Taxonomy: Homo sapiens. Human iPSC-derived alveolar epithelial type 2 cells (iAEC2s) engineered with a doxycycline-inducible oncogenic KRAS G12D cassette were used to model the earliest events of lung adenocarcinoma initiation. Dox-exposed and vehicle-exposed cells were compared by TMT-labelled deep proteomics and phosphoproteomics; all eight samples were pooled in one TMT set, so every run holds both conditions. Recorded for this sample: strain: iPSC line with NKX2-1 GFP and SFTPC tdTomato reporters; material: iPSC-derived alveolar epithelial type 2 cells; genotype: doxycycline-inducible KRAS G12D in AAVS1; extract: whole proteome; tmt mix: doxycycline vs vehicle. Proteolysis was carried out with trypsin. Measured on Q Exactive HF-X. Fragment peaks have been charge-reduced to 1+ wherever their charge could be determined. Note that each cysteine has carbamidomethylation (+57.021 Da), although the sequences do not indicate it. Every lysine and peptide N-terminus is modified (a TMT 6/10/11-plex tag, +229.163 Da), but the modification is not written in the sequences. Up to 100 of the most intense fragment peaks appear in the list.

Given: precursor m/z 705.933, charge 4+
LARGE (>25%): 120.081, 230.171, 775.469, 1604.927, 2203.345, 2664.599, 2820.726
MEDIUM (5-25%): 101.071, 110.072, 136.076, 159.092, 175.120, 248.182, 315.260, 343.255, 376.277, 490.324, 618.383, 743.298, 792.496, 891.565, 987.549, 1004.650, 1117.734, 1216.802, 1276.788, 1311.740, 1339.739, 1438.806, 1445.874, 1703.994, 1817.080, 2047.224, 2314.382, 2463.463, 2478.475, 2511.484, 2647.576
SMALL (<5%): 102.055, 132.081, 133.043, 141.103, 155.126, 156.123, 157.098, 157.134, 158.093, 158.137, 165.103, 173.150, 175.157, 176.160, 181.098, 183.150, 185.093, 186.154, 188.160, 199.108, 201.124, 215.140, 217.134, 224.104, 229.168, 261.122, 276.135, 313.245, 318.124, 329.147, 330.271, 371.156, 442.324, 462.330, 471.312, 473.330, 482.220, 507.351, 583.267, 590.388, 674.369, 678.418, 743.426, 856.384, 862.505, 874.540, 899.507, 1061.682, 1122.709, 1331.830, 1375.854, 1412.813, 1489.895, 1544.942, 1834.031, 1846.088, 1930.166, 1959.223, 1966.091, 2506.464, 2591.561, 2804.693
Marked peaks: prec at 2820.726 | intact tag at 230.171 | y15 at 2203.345 | b10 at 1604.927 | immonium F at 120.081 | y4-NH3 at 775.469 | b3 at 618.383 | b1 at 343.255 | y1 at 376.277 | y4 at 792.496 | y8 at 1216.802 | b11 at 1703.994 | b2 at 490.324 | b12 at 1817.080 | a1 at 315.260 | immonium Y at 136.076 | y17 at 2478.475 | y5 at 891.565 | b7 at 1276.788 | y16-NH3 at 2314.382 | y10 at 1445.874 | y7 at 1117.734 | y6 at 1004.650 | immonium Q at 101.071 | y13 at 1959.223 | y11 at 1544.942 | y5-NH3 at 874.540 | FQ internal at 276.135 | a3 at 590.388 | b13 at 1930.166 | VND internal at 329.147 | y3-NH3 at 678.418 | b8 at 1375.854 | b5 at 862.505 | a2 at 462.330 | b9 at 1489.895 | PY internal at 261.122 | y9 at 1331.830
Proposed peptides:
- LFQPFGKVNDVLIVPYRK | 99%
Modified residues: only the fixed ones | Calculated monoisotopic mass: 2819.7034 Da | Matched intensity: 62% | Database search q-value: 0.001 | Source protein: Zinc finger protein 638 (ZNF638, Q14966) | Precursor neutral mass: 2819.703 Da